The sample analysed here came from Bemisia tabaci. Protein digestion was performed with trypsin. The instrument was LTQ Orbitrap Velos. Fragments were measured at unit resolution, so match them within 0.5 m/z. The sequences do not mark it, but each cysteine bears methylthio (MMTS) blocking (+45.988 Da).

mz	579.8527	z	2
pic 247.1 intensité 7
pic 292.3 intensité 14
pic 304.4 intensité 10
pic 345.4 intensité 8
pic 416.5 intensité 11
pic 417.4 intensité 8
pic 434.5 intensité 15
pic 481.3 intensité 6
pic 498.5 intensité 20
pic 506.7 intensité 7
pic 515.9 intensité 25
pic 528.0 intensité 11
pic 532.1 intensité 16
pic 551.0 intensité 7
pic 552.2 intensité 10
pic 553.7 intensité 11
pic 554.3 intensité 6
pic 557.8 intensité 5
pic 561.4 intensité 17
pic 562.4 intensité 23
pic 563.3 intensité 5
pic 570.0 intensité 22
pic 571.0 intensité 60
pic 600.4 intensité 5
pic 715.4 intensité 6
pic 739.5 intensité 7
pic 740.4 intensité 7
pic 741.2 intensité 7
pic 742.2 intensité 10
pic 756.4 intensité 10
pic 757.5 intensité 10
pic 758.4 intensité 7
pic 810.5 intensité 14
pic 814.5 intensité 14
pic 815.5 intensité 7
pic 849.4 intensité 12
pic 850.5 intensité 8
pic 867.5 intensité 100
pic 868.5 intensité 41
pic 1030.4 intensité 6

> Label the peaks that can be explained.
y8^2 at 434.5 | y9^2 at 498.5 | precursor-H2O^2 at 571.0 | y5 at 600.4 | b6 at 715.4 | y7 at 810.5 | b7 at 814.5 | b7+i at 815.5 | y8-H2O at 849.4 | y8 at 867.5 | y8+i at 868.5

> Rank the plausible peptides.
YKGPIRVPTK
Reliability: 99%